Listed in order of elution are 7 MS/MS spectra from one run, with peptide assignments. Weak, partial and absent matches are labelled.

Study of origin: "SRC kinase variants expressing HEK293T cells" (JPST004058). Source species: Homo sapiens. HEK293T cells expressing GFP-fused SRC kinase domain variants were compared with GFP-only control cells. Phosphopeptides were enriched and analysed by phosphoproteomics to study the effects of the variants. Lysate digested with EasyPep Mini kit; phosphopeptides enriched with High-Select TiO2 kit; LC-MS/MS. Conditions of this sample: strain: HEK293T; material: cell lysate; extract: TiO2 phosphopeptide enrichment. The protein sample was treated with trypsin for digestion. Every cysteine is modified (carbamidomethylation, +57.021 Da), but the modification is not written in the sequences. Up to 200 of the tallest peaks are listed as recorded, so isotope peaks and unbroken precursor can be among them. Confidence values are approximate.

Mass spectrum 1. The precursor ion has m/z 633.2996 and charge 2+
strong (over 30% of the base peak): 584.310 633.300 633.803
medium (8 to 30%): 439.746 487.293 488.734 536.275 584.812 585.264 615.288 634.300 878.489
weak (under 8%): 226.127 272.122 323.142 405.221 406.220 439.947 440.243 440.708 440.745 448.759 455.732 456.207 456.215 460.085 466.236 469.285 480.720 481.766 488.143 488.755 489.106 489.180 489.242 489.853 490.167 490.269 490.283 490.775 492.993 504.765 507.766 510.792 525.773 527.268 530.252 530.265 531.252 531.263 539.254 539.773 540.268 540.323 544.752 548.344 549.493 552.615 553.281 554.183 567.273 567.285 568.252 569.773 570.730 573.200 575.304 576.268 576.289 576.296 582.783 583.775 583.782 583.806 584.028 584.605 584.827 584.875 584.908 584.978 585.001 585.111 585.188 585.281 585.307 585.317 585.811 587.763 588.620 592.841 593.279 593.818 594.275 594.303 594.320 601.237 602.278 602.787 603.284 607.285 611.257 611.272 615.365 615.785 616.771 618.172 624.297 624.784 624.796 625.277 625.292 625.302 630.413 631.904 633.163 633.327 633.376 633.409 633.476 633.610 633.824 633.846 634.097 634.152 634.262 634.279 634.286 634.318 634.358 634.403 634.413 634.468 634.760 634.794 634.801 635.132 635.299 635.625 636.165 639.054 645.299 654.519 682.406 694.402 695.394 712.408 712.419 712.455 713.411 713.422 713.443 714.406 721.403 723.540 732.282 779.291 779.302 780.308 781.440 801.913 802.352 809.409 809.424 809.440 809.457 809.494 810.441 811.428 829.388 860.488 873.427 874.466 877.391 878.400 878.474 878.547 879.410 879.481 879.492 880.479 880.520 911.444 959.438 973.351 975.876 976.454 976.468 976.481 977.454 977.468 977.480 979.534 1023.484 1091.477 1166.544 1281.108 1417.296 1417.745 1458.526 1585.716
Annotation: 487.293 -> y4 | 615.365 -> y5 | 712.408 -> y6 | 976.454 -> y8 | 488.734 -> y8 2+ | 539.254 -> y9 2+ | 582.783 -> y10 2+ | 554.183 -> b5 | 779.302 -> b7 | 1091.477 -> b10 | 469.285 -> y4-H2O | 694.402 -> y6-H2O | 695.394 -> y6-NH3 | 781.440 -> y7-H3PO4 | 878.489 -> y8-H3PO4 | 959.438 -> y8-NH3 | 439.746 -> y8-H3PO4 2+ | 979.534 -> y9-H3PO4 | 490.269 -> y9-H3PO4 2+ | 530.252 -> y9-H2O 2+ | 272.122 -> b3-H2O | 456.207 -> b5-H3PO4 | 584.310 -> precursor-H3PO4 2+ | 624.297 -> precursor-H2O 2+ | 624.784 -> precursor-NH3 2+ | 633.300 -> precursor 2+ | 490.167 -> internal PS(ph)PQ | 440.243 -> y8-H3PO4 2+ isotope | 490.775 -> y9-H3PO4 2+ isotope | 584.812 -> precursor-H3PO4 2+ isotope | 713.411 -> y6 isotope
Peptide call: TSTPS(ph)PQPSKR (strong, 95%)

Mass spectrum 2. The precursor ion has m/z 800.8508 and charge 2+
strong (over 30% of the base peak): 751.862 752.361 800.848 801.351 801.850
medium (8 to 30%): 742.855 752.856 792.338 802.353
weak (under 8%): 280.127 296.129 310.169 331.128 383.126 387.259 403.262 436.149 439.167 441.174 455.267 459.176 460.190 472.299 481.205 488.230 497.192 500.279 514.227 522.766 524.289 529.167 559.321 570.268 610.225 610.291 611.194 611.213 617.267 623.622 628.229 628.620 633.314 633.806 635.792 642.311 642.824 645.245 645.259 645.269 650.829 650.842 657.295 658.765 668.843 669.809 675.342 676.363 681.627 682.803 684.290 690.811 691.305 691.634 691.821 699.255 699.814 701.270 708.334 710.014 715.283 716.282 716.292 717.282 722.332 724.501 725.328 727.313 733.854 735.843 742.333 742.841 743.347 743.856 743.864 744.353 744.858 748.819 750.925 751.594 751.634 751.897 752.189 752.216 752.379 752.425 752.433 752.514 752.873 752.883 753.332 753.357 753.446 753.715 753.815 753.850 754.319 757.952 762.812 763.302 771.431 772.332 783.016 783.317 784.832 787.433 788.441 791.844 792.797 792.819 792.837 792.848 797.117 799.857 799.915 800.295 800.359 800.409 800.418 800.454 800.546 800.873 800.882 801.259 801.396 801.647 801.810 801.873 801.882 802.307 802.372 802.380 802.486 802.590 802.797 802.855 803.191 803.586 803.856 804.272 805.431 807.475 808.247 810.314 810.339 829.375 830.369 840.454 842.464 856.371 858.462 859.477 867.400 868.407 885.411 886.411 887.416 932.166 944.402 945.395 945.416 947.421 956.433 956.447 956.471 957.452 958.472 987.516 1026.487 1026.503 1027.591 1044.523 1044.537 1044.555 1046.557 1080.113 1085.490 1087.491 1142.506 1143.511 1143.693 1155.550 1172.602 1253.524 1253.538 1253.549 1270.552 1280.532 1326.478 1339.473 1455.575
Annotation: 403.262 -> y3 | 570.268 -> y4 | 657.295 -> y5 | 772.332 -> y6 | 885.411 -> y7 | 956.447 -> y8 | 1085.490 -> y9 | 1142.506 -> y10 | 1270.552 -> y11 | 635.792 -> y11 2+ | 699.814 -> y12 2+ | 331.128 -> b3 | 459.176 -> b4 | 645.245 -> b6 | 716.282 -> b7 | 829.375 -> b8 | 944.402 -> b9 | 1326.478 -> b12 | 559.321 -> y5-H3PO4 | 754.319 -> y6-H2O | 787.433 -> y7-H3PO4 | 867.400 -> y7-H2O | 858.462 -> y8-H3PO4 | 987.516 -> y9-H3PO4 | 1044.537 -> y10-H3PO4 | 522.766 -> y10-H3PO4 2+ | 1172.602 -> y11-H3PO4 | 1253.549 -> y11-NH3 | 650.829 -> y12-H3PO4 2+ | 690.811 -> y12-H2O 2+ | 691.305 -> y12-NH3 2+ | 708.334 -> y13-H3PO4 2+ | 748.819 -> y13-NH3 2+ | 441.174 -> b4-H2O | 628.229 -> b6-NH3 | 699.255 -> b7-NH3 | 751.862 -> precursor-H3PO4 2+ | 791.844 -> precursor-H2O 2+ | 792.338 -> precursor-NH3 2+ | 800.848 -> precursor 2+ | 788.441 -> y7-H3PO4 isotope | 792.837 -> precursor-NH3 2+ isotope | 957.452 -> y8 isotope
Peptide call: SDQQGEALDSS(ph)QKK (moderate, 80%); SDQQGEALDS(ph)SQKK (very weak, 20%)

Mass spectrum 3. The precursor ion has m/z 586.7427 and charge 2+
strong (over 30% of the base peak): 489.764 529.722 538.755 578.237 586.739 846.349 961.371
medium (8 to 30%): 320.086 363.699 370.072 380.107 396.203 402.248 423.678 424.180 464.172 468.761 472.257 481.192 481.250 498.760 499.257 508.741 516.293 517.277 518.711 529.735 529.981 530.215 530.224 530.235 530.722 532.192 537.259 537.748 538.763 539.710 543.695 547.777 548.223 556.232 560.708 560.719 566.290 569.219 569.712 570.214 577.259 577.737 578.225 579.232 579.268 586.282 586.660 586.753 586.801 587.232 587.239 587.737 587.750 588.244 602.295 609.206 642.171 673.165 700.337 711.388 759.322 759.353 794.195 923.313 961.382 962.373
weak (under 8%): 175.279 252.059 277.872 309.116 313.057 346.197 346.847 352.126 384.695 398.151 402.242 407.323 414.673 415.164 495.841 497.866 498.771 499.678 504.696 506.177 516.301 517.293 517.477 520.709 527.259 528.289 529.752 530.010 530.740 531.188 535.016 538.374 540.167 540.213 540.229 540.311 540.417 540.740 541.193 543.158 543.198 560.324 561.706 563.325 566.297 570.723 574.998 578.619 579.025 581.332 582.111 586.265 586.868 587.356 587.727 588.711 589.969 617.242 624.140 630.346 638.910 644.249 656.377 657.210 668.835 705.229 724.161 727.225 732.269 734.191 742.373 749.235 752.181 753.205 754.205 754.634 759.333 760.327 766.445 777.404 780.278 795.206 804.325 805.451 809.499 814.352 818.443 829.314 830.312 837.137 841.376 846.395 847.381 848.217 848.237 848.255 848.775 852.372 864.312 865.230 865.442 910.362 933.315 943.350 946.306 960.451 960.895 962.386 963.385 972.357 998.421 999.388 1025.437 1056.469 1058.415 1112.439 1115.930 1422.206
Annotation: 402.248 -> y4 | 516.293 -> y5 | 759.322 -> y6 | 846.349 -> y7 | 423.678 -> y7 2+ | 961.382 -> y8 | 481.192 -> y8 2+ | 1058.415 -> y9 | 529.722 -> y9 2+ | 829.314 -> y7-NH3 | 414.673 -> y7-H2O 2+ | 415.164 -> y7-NH3 2+ | 520.709 -> y9-H2O 2+ | 309.116 -> b3-H2O | 754.205 -> b6-NH3 | 537.748 -> precursor-H3PO4 2+ | 577.737 -> precursor-H2O 2+ | 578.225 -> precursor-NH3 2+ | 586.739 -> precursor 2+ | 517.293 -> y5 isotope | 760.327 -> y6 isotope | 962.386 -> y8 isotope
Peptide call: NPDSY(ph)NGAVR (very strong, 99%)

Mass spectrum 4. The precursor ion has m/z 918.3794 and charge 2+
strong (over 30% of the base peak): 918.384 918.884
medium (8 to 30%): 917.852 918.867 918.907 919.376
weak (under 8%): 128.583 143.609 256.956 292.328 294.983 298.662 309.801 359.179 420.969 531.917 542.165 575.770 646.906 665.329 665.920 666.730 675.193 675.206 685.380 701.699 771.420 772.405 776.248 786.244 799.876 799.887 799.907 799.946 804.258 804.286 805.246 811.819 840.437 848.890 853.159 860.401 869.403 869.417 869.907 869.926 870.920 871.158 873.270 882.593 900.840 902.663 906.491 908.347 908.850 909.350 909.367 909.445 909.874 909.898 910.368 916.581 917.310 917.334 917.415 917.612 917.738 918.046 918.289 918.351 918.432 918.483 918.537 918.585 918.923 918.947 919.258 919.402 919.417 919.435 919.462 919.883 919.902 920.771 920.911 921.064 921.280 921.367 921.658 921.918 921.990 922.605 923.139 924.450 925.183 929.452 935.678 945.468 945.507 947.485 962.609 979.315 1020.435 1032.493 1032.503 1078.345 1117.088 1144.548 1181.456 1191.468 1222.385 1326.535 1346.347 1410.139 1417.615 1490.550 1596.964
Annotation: 771.420 -> y7 | 945.468 -> y9 | 1032.503 -> y10 | 675.206 -> b6 | 804.258 -> b7 | 840.437 -> y8-H2O | 1144.548 -> y11-NH3 | 542.165 -> b5-H2O | 786.244 -> b7-H2O | 873.270 -> b8-H2O | 869.403 -> precursor-H3PO4 2+ | 909.367 -> precursor-H2O 2+ | 909.874 -> precursor-NH3 2+ | 918.384 -> precursor 2+ | 869.907 -> precursor-H3PO4 2+ isotope | 910.368 -> precursor-NH3 2+ isotope
Peptide call: AGY(ph)STDESSSSSLHATR (strong, 85%); something else (very weak, 15%)

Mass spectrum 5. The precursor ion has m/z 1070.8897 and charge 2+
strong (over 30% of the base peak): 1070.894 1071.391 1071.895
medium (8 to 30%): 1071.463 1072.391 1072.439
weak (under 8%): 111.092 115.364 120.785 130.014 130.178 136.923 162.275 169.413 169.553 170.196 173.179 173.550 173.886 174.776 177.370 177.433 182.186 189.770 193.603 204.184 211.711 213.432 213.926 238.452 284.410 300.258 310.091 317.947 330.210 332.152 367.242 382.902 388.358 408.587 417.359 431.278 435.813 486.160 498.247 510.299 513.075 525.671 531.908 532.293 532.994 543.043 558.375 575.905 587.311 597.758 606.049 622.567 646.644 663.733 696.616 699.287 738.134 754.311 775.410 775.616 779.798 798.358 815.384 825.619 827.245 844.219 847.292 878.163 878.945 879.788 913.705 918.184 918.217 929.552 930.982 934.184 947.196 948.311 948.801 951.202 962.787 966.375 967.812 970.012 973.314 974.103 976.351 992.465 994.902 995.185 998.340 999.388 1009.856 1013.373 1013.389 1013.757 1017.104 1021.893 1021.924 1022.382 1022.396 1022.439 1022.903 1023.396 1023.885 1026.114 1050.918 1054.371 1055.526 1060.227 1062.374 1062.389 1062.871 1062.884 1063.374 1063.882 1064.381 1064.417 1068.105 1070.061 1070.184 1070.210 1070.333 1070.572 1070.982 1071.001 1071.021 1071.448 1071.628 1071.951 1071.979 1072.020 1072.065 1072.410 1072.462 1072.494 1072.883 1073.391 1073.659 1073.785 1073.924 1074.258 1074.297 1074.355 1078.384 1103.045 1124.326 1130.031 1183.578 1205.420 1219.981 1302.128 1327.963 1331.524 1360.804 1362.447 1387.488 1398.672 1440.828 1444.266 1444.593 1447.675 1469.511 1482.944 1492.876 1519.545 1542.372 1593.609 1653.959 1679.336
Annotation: 587.311 -> y5 | 754.311 -> y6 | 1387.488 -> b10 | 948.311 -> b14 2+ | 1062.389 -> precursor-NH3 2+ | 1070.894 -> precursor 2+ | 1062.884 -> precursor-NH3 2+ isotope
Peptide call: CMMAQY(ph)NRHDS(ph)PEDVK (strong, 90%)

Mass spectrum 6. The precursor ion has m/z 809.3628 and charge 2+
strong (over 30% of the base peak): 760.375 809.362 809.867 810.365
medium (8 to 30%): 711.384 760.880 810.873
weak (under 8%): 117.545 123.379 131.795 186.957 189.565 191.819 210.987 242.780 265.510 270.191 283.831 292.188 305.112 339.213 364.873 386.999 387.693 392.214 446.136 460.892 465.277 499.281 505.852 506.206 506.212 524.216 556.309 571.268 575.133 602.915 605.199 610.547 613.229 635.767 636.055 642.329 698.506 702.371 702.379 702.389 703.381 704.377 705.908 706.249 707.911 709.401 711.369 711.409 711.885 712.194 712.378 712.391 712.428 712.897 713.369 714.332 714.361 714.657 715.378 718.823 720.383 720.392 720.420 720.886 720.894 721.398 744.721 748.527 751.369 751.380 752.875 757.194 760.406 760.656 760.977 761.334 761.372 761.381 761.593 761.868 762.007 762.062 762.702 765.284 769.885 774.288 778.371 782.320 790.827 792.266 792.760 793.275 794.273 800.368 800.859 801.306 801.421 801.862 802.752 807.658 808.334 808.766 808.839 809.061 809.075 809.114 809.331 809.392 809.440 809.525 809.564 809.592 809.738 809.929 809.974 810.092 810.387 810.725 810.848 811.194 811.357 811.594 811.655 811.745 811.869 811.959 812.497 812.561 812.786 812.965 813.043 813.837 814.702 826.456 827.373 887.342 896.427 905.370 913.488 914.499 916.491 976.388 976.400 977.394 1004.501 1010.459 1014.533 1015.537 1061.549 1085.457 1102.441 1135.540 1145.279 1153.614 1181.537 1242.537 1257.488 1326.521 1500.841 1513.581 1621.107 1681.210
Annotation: 642.329 -> y6 | 713.369 -> y7 | 826.456 -> y8 | 913.488 -> y9 | 1014.533 -> y10 | 1181.537 -> y11 | 270.191 -> b2 | 792.266 -> b6 | 905.370 -> b7 | 976.388 -> b8 | 1257.488 -> b11 | 339.213 -> b3-H3PO4 | 506.212 -> b4-H3PO4 | 887.342 -> b7-H2O | 1102.441 -> b10-H2O | 1326.521 -> b12-H2O | 760.375 -> precursor-H3PO4 2+ | 800.368 -> precursor-H2O 2+ | 800.859 -> precursor-NH3 2+ | 809.362 -> precursor 2+ | 760.880 -> precursor-H3PO4 2+ isotope | 914.499 -> y9 isotope | 977.394 -> b8 isotope
Peptide call: RLS(ph)S(ph)TSLASGHSVR (very strong, 98%)

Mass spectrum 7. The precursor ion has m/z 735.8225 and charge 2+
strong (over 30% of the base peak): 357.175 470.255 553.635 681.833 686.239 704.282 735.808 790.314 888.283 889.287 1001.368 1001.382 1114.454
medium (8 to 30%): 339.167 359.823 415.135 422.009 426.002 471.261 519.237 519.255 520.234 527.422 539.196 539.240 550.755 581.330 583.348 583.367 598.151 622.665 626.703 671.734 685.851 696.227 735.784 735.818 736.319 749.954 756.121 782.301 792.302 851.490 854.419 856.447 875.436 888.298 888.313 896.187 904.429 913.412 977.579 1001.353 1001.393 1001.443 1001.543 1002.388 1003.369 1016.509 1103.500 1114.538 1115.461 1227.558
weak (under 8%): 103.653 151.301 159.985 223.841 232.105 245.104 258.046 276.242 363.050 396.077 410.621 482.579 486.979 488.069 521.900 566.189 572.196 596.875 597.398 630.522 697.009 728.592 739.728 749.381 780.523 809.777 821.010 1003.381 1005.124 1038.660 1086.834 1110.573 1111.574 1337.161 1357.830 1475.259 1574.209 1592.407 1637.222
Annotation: 519.237 -> y4 | 686.239 -> y5 | 888.298 -> y7 | 1001.382 -> y8 | 1114.454 -> y9 | 1227.558 -> y10 | 357.175 -> b3 | 470.255 -> b4 | 583.348 -> b5 | 790.314 -> y7-H3PO4 | 339.167 -> b3-H2O | 854.419 -> b8-H3PO4 | 735.818 -> precursor 2+ | 471.261 -> b4 isotope | 736.319 -> precursor 2+ isotope | 1115.461 -> y9 isotope
Peptide call: ENLLLSDS(ph)PSCR (strong, 90%); ENLLLS(ph)DSPSCR (very weak, 5%)